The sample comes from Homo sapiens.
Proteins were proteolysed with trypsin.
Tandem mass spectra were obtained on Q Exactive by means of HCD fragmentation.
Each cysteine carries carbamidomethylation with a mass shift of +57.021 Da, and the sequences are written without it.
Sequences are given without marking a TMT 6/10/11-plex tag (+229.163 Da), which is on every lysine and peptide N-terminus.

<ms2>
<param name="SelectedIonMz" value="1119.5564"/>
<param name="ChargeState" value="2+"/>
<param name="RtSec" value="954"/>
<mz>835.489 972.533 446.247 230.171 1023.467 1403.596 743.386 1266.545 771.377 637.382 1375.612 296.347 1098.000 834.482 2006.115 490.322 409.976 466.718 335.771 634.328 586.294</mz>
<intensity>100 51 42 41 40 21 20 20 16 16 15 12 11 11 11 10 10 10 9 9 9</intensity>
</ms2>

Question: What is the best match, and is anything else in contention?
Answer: TDTSHHDQDHPTFNK
Probability correct: 99%
Other possibilities: n/a

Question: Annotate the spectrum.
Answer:
230.171 → tag ion
446.247 → b2
490.322 → y2
634.328 → b4
637.382 → y3
743.386 → a5
771.377 → b5
835.489 → y5
972.533 → y6
1023.467 → b7
1266.545 → b9
1375.612 → a10
1403.596 → b10

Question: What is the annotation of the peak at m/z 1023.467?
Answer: The peak at m/z 1023.467 belongs to b7, i.e. the first 7 residues (TDTSHHD), charge 1+.

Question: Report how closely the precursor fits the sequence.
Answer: Theoretical m/z = 1119.5506, thus error = +5.2 ppm.

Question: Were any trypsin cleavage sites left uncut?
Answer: None present.

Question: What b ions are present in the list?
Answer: b2, b4, b5, b7, b9 and b10.